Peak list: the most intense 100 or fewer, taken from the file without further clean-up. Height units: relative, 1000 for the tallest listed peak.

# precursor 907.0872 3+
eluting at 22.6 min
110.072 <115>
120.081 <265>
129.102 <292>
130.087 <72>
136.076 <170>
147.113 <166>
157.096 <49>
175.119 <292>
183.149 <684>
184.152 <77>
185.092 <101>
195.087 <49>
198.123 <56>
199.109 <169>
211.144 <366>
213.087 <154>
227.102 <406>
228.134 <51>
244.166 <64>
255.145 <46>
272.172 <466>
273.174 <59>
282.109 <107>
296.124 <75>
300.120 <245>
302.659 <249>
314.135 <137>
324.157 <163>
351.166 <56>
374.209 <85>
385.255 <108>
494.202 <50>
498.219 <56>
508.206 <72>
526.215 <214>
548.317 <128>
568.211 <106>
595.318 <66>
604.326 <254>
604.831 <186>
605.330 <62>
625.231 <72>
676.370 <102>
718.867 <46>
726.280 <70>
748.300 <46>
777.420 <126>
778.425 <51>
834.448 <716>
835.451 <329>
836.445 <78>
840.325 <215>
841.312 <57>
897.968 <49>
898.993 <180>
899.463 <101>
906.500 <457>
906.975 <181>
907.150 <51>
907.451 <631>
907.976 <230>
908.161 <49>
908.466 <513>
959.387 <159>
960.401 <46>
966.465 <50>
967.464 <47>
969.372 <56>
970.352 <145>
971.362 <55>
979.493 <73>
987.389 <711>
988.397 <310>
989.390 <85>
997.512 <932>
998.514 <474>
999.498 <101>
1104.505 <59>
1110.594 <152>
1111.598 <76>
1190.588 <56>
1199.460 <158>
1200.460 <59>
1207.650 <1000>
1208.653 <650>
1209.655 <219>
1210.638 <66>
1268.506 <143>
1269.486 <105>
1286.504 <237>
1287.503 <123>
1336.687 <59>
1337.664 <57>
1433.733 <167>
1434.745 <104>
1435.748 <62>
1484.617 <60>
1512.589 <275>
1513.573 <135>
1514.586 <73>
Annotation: 175.119 -> y_1 +R, 272.172 -> y_2 +P, 385.255 -> y_3 +L, 548.317 -> y_4 +Y, 676.370 -> y_5 +Q, 777.420 -> y_6 +T, 834.448 -> y_7 +G, 997.512 -> y_8 +Y, 1110.594 -> y_9 +I, 1207.650 -> y_10 +P, 604.326 -> y_10++, 1336.687 -> y_11 +E, 1433.733 -> y_12 +P, 568.211 -> b_5, 625.231 -> b_6 +G, 726.280 -> b_7 +T, 840.325 -> b_8 +N, 987.389 -> b_9 +F, 494.202 -> b_9++, 1199.460 -> b_11 +PD, 1286.504 -> b_12 +S, 1512.589 -> b_14 +PE, 255.145 -> y_2-NH3, 979.493 -> y_8-H2O, 595.318 -> y_10-H2O++, 969.372 -> b_9-H2O, 970.352 -> b_9-NH3, 1268.506 -> b_12-H2O, 1269.486 -> b_12-NH3, 748.300 -> b_14-NH3++, 157.096 -> internal SP-CO, 183.149 -> internal PI-CO, 185.092 -> internal SP, 195.087 -> internal HG, 199.109 -> internal PE-CO, 211.144 -> internal PI, 213.087 -> internal PD, 227.102 -> internal PE, 282.109 -> internal PDS-H2O, 296.124 -> internal SPE-H2O, 300.120 -> internal PDS, 314.135 -> internal SPE, 324.157 -> internal PEP, 374.209 -> internal PIY, 526.215 -> internal PDSPE, 110.072 -> Imm-H, 120.081 -> Imm-F, 136.076 -> Imm-Y, 184.152 -> internal PI-CO isotope, 273.174 -> y_2 isotope, 604.831 -> y_10++ isotope, 605.330 -> y_10++ 2nd isotope, 778.425 -> y_6 isotope, 835.451 -> y_7 isotope, 971.362 -> b_9-NH3 isotope, 988.397 -> b_9 isotope, 998.514 -> y_8 isotope, 1111.598 -> y_9 isotope, 1200.460 -> b_11 isotope, 1208.653 -> y_10 isotope, 1209.655 -> y_10 2nd isotope, 1287.503 -> b_12 isotope, 1434.745 -> y_12 isotope, 1435.748 -> y_12 2nd isotope
Best candidate: NDNSHGTNFPDSPEPIYGTQYLPR (99%)
PTMs: none
Calculated monoisotopic mass: 2718.2310 Da
Precursor error: +3.2 ppm
Matched intensity: 74%
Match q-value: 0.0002
Organism: Brachypodium distachyon
Residues the ladder does not order: N1-H5, P10-D11

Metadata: Taxon: Brachypodium distachyon. Conditions of this sample: material: leaf; health: healthy; extract: co-immunoprecipitation eluate, in-gel trypsin digest. Cleaved with trypsin. Acquired on Q Exactive HF with HCD.